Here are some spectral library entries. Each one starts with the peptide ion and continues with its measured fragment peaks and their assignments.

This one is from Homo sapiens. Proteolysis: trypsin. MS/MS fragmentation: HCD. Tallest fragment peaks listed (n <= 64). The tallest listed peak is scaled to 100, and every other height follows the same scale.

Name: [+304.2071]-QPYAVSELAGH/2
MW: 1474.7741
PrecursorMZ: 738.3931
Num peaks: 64
110.071 52 imm(H)
156.076 100 y1
167.092 6
169.097 2
178.061 3
195.087 12 y2-H2O
213.098 61 y2
217.081 5 internal SE
230.171 4
233.128 4 internal PY-CO
233.181 2
240.134 4
261.123 4 internal PY
265.667 4
266.125 2 y3-H2O
284.135 23 y3
305.215 7 intact tag
322.241 2
330.166 3 internal SEL
332.160 11 internal PYA
333.201 11
347.198 13
382.717 15
397.219 9 y4
403.233 3
404.283 2
405.279 13 a1
431.228 7 internal PYAV
432.249 3
433.274 77 b1
466.761 4
475.767 3
508.247 2 y5-H2O
518.260 2 internal PYAVS
526.258 3 y5
530.222 2
530.325 3 b2
538.352 3
613.292 7 y6
629.291 3
647.301 5 internal PYAVSE
665.394 5 a3
666.389 2
667.380 14
693.388 22 b3
712.360 3 y7
720.459 2
736.432 5 a4
760.385 3
764.425 45 b4
783.395 2 y8
835.501 3 a5
863.494 20 b5
932.514 5 b6-H2O
950.525 8 b6
1043.514 7 y10
1051.576 4 a7
1061.557 6 b7-H2O
1079.568 19 b7
1164.666 2
1192.650 7 b8
1263.688 4 b9
1315.644 2
1320.691 3
Confidence in the match: 99%

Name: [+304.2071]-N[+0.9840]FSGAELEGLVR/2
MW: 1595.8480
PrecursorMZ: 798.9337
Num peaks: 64
110.071 19
120.081 11 imm(F)
136.075 5
158.092 4 y1-NH3
175.119 34 y1
179.170 2
227.751 6
230.171 8
232.177 2
233.181 7
243.133 2 internal EL
257.160 5 y2-NH3
274.187 4 y2
300.155 3 internal LEG
305.216 13 intact tag
322.242 3
323.227 8
345.139 3 internal SGAE
348.258 6
388.289 3
390.306 3
391.704 4
418.299 4
420.243 47 b1
444.292 30 y4
451.322 14
512.766 3
564.402 3
567.311 5 b2
573.333 2 y5
654.342 4 b3
686.417 16 y6
711.363 2 b4
736.391 3
782.402 6 b5
908.436 4
911.444 16 b6
943.514 8 y9
1024.527 5 b7
1030.552 8 y10
1153.574 4 b8
1159.602 5 y11-H2O
1177.618 100 y11
1210.579 7 b9
1246.640 4
1274.633 2
1275.622 5
1292.655 9
1323.665 2 b10
1364.695 2
1365.696 3
1367.692 3
1417.696 5
1418.701 8
1421.692 4
1422.724 6 b11
1423.704 5
1434.721 10
1435.720 34
1436.718 39
1439.727 20
1440.728 27
1441.734 28
1466.708 2
Confidence in the match: 99%

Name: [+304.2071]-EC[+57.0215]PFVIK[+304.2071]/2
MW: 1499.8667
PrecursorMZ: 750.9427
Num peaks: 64
110.071 9
120.081 5 imm(F)
175.119 8
217.133 7 internal PF-CO
230.171 42
232.177 7
233.180 15
245.128 14 internal PF
305.215 28 intact tag
338.182 9
344.196 18 internal PFV
388.289 10
405.158 25 internal C[+57.0215]PF
406.263 16 a1
434.258 85 b1
451.321 100 y1
468.278 4
476.231 8
503.280 9
504.226 19 internal C[+57.0215]PFV
556.340 4
564.404 81 y2
566.293 38 a2
594.288 76 b2
595.281 9
595.335 7
617.310 9
663.473 41 y3
667.372 4
668.392 5
691.343 9 b3
723.448 9
741.937 5 p-H2O++
746.461 5
747.460 5
776.340 4
781.355 4
810.414 38 a4
810.540 10 y4
838.408 83 b4
894.441 4
895.446 4
906.486 4
907.593 69 y5
909.482 37 a5
912.505 4
937.476 100 b5
1022.566 5 a6
1050.561 47 b6
1067.622 28 y6
1196.666 10
1268.700 5
1271.708 9
1322.711 5
1325.717 4
1326.718 4
1327.743 5
1328.720 5
1338.750 15
1339.741 40
1340.736 46
1343.747 37
1344.750 45
1345.752 51
Confidence in the match: 99%

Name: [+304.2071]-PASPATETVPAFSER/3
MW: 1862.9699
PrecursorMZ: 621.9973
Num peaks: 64
120.081 2 imm(F)
141.102 11 internal PA-CO
158.092 2 y1-NH3
167.081 2 internal SP-H2O
169.097 17 internal PA
173.128 2
175.119 15 y1
185.092 2 internal SP
195.076 4
203.102 4 internal TE-CO
213.087 6 internal TE-H2O
231.097 6 internal TE
252.134 13 internal PAT-H2O
270.145 5 internal PAT
271.667 3
305.216 5 intact tag
306.196 2
314.134 11 internal TET-H2O
316.165 4 internal PAF
320.194 6
329.199 3
332.145 2 internal TET
353.182 2
353.679 8 y6++
364.718 2
374.166 2 y3-NH3
381.176 2
391.193 3 y3
392.239 2
397.230 2
406.237 4
415.241 3
445.311 3 a2
456.759 3
464.213 3
470.757 4
473.306 17 b2
482.223 4
512.275 6
521.234 3 y4-NH3
521.284 3
532.343 7 a3
538.261 8 y4
542.327 25 b3-H2O
559.335 2
560.337 66 b3
601.363 2
602.365 2
609.298 11 y5
688.340 3 y6-H2O
689.324 8 y6-NH3
700.432 5 a5
706.349 100 y6
728.427 30 b5
805.418 9 y7
811.464 7 b6-H2O
829.474 8 b6
906.465 13 y8
958.517 4 b7
1017.497 2 y9-H2O
1035.508 5 y9
1041.553 9 b8-H2O
1059.564 2 b8
1136.554 5 y10
Confidence in the match: 99%

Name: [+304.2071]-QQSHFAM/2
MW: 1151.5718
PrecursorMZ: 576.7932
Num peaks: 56
110.067 2
110.071 100 imm(H)
120.081 18 imm(F)
150.058 4 y1
175.119 2
179.092 4
191.118 6 internal FA-CO
197.103 7 internal SH-CO
217.141 1
219.112 5 internal FA
221.095 3 y2
225.098 3 internal SH
225.654 2
230.171 2
257.139 4 internal HF-CO
281.170 3
285.134 5 internal HF
305.215 3 intact tag
307.169 1
315.680 4
324.686 2
338.161 2
348.257 2
361.699 2
370.213 8
370.705 5
372.166 2 internal SHF
379.218 39
384.210 13 b4-H2O++
393.215 23 b4++
405.279 2 a1
433.274 17 b1
435.235 7
440.284 2
450.299 3
451.323 1
452.752 8
466.749 5 b5++
497.305 1
502.267 2 b6++
505.221 2 y4
533.337 3 a2
561.332 26 b2
604.375 1
618.352 1
620.369 9 a3
630.353 19 b3-H2O
647.364 1
648.363 60 b3
718.405 2
757.427 5 a4
767.412 1 b4-H2O
785.422 6 b4
991.479 1
992.474 1
993.602 2
Confidence in the match: 95%